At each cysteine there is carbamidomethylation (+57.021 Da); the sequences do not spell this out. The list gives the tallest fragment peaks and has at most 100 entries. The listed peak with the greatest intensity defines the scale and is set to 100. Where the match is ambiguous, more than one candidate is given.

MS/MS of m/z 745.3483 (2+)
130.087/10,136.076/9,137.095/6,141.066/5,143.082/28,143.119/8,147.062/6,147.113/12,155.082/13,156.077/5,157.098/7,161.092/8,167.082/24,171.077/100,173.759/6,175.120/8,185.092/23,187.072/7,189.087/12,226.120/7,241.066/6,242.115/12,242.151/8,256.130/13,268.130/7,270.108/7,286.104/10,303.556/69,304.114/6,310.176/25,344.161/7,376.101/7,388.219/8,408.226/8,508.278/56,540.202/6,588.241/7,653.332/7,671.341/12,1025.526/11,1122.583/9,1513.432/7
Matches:
1. STDPSALM[Oxidation]YPTYK - 0.70
2. STDP[Oxidation]SALMYPTYK - 0.25
Protein: Matrix metallopeptidase 20 (MMP20, F7BFH0)
Position in protein: 237-249
Species: Equus caballus
Measured neutral mass: 1488.682 Da
Matched peaks under the best match:
  147.113 y1 +K
  310.176 y2 +Y
  508.278 y4 +PT
  671.341 y5 +Y
  189.087 b2 +ST
  304.114 b3 +D
  130.087 y1-NH3
  653.332 y5-H2O
  1025.526 y9-CH4SO
  1122.583 y10-CH4SO
  171.077 b2-H2O
  286.104 b3-H2O
  161.092 a2
  157.098 internal PS-CO
  167.082 internal PS-H2O
  185.092 internal PS
  256.130 internal PSA
  136.076 imm Y

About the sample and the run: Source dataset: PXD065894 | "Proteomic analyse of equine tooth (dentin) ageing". The sample comes from Equus caballus. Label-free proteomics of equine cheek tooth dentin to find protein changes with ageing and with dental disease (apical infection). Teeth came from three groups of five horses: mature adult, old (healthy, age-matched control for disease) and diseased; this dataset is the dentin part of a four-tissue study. Sample conditions: material: dentin. The proteins underwent trypsin digestion. Data acquired on Q Exactive HF.